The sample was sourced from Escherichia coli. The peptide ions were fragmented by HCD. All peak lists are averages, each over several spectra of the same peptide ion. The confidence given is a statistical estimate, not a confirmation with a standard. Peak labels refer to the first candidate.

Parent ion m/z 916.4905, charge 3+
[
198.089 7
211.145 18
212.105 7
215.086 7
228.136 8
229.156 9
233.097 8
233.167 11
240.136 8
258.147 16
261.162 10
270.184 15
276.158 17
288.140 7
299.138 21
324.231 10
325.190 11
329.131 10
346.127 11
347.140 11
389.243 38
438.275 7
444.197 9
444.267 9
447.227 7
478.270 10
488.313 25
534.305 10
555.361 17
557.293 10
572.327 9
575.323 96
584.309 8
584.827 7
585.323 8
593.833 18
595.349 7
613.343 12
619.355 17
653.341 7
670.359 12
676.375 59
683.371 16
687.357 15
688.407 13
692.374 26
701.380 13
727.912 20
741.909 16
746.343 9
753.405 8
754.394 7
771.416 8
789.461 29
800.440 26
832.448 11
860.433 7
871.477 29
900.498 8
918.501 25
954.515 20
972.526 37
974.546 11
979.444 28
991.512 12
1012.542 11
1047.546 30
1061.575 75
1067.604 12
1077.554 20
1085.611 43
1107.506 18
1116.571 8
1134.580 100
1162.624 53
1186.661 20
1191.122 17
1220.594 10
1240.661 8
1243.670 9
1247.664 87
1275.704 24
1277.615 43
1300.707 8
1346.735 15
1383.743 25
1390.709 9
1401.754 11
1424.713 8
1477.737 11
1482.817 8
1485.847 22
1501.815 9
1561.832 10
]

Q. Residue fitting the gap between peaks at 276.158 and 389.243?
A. The difference is 113.085, which corresponds to leucine or isoleucine (L/I), residue mass 113.084.

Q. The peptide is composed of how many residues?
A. Number of residues: 26.

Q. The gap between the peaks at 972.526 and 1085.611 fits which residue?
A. Gap: 113.085 | Match: leucine or isoleucine (L/I) | Residue mass: 113.084

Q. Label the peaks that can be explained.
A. [(276.16, "y2"), (389.24, "y3"), (488.31, "y4"), (619.36, "y5"), (676.38, "y6"), (789.46, "y7"), (918.50, "y8"), (1047.55, "y9"), (1134.58, "y10"), (1247.66, "y11"), (1346.74, "y12"), (1561.83, "y15"), (444.27, "b4"), (572.33, "b5"), (687.36, "b6"), (800.44, "b7"), (871.48, "b8"), (972.53, "b9"), (1085.61, "b10"), (1186.66, "b11"), (593.83, "b11(2+)"), (1300.71, "b13"), (1401.75, "b14"), (701.38, "b14(2+)"), (258.15, "y2-H2O"), (900.50, "y8-H2O"), (1116.57, "y10-H2O"), (954.52, "b9-H2O"), (1067.60, "b10-H2O"), (534.31, "b10-H2O(2+)"), (584.83, "b11-H2O(2+)"), (585.32, "b11-NH3(2+)"), (613.34, "b12-H2O(2+)"), (1383.74, "b14-H2O"), (692.37, "b14-H2O(2+)"), (1482.82, "b15-H2O"), (741.91, "b15-H2O(2+)"), (288.14, "internal GMV"), (346.13, "internal SEE")]

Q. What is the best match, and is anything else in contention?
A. KAMLQDIATLTGGTVISEEIGMVLEK (confidence 99%)

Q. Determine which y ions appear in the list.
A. y2, y3, y4, y5, y6, y7, y8, y9, y10, y11, y12 and y15.

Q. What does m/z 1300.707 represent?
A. The peak at m/z 1300.707 belongs to b13, i.e. the first 13 residues (KAMLQDIATLTGG), charge 1+.

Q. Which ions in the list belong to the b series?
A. b4, b5, b6, b7, b8, b9, b10, b11, b13 and b14.

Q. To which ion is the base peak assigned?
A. That's y10 at m/z 1134.580, in other words the last 10 residues (SEEIGMVLEK), charge 1+.